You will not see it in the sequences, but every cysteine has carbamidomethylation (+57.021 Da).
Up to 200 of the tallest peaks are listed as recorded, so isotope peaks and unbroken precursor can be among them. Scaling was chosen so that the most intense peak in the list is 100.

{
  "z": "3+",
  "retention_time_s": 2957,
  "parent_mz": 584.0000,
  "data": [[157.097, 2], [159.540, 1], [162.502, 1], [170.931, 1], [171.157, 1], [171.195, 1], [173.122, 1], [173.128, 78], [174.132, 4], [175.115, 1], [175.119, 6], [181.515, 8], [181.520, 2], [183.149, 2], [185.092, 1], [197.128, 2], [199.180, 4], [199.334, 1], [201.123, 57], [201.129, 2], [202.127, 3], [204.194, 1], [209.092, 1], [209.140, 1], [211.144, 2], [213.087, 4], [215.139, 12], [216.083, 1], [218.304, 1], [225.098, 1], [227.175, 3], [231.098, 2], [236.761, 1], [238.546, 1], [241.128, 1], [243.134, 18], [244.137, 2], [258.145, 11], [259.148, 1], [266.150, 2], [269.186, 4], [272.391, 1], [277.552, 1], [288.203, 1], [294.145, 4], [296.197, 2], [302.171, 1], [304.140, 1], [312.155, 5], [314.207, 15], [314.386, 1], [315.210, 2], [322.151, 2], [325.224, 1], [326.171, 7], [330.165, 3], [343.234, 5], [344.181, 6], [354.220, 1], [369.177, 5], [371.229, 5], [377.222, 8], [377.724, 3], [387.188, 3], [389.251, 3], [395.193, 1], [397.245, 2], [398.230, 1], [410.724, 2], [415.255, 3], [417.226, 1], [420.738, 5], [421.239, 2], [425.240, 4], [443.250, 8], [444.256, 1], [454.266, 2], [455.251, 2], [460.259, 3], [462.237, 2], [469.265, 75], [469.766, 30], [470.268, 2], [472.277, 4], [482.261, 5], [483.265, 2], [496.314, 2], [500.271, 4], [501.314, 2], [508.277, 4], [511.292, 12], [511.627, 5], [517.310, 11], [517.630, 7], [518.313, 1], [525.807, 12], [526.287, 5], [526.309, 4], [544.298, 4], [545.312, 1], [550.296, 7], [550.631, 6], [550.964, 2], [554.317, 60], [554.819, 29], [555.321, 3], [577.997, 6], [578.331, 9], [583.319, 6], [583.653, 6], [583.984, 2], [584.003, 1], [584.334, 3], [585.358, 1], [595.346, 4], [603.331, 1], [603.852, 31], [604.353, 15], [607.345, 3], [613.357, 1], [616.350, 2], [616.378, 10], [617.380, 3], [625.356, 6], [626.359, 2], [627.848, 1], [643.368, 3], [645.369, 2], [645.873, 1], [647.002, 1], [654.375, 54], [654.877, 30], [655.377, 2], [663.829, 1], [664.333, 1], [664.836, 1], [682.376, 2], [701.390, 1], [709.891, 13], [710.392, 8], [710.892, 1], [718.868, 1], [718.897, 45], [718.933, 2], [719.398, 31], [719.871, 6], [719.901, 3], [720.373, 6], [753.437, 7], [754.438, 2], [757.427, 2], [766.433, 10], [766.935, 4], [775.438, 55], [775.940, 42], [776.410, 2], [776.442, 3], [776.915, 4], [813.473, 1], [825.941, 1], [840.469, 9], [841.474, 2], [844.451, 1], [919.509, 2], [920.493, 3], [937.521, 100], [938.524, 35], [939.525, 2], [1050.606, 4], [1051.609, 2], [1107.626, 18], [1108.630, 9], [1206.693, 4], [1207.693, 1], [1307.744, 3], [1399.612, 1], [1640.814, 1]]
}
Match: SLLETVGLPSHVQTIR (0.99)
PTMs: none
Molecular formula: C77H132N22O24
Error: -0.2 ppm
Matched intensity: 86%
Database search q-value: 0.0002
Species: Chlamydomonas reinhardtii
Order not fixed by the main ion series: S1-L2
Peaks accounted for: 175.12 = y1, 288.20 = y2, 389.25 = y3, 517.31 = y4, 616.38 = y5, 753.44 = y6, 377.22 = y6++, 840.47 = y7, 420.74 = y7++, 937.52 = y8, 469.27 = y8++, 1050.61 = y9, 525.81 = y9++, 1107.63 = y10, 554.32 = y10++, 1206.69 = y11, 603.85 = y11++, 1307.74 = y12, 654.38 = y12++, 718.90 = y13++, 775.44 = y14++, 201.12 = b2, 314.21 = b3, 443.25 = b4, 544.30 = b5, 643.37 = b6, 813.47 = b8, 919.51 = y8-H2O, 920.49 = y8-NH3, 460.26 = y8-H2O++, 545.31 = y10-H2O++, 645.37 = y12-H2O++, 709.89 = y13-H2O++, 766.43 = y14-H2O++, 296.20 = b3-H2O, 425.24 = b4-H2O, 526.29 = b5-H2O, 625.36 = b6-H2O, 682.38 = b7-H2O, 173.13 = a2, 415.26 = a4, 578.00 = precursor-H2O+++, 584.00 = precursor+++, 157.10 = internal VG, 183.15 = internal LP-CO, 185.09 = internal PS, 197.13 = internal TI-H2O, 199.18 = internal LL-CO, 211.14 = internal LP, 213.09 = internal ET-H2O, 215.14 = internal TI, 225.10 = internal SH, 227.18 = internal LL, 231.10 = internal ET, 243.13 = internal LE, 258.15 = internal TVG, 304.14 = internal PSH-H2O, 312.16 = internal ETV-H2O, 322.15 = internal PSH, 326.17 = internal LET-H2O, 330.17 = internal ETV, 344.18 = internal LET, 371.23 = internal TVGL, 387.19 = internal ETVG, 174.13 = a2 isotope, 202.13 = b2 isotope, 244.14 = internal LE isotope, 259.15 = internal TVG isotope, 315.21 = b3 isotope, 377.72 = y6++ isotope, 421.24 = y7++ isotope, 444.26 = b4 isotope, 469.77 = y8++ isotope, 470.27 = y8++ 2nd isotope, 518.31 = y4 isotope, 526.31 = y9++ isotope, 554.82 = y10++ isotope, 555.32 = y10++ 2nd isotope, 578.33 = precursor-H2O+++ isotope, 604.35 = y11++ isotope, 617.38 = y5 isotope, 626.36 = b6-H2O isotope, 645.87 = y12-H2O++ isotope, 654.88 = y12++ isotope, 655.38 = y12++ 2nd isotope, 710.39 = y13-H2O++ isotope, 710.89 = y13-H2O++ 2nd isotope, 719.40 = y13++ isotope, 719.90 = y13++ 2nd isotope, 754.44 = y6 isotope, 766.94 = y14-H2O++ isotope, 775.94 = y14++ isotope, 776.44 = y14++ 2nd isotope, 841.47 = y7 isotope, 938.52 = y8 isotope, 939.53 = y8 2nd isotope, 1051.61 = y9 isotope, 1108.63 = y10 isotope, 1207.69 = y11 isotope

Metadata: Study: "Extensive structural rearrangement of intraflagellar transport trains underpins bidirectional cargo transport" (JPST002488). Origin (species): Chlamydomonas reinhardtii. Digested with trypsin. Acquisition was done on Orbitrap Eclipse.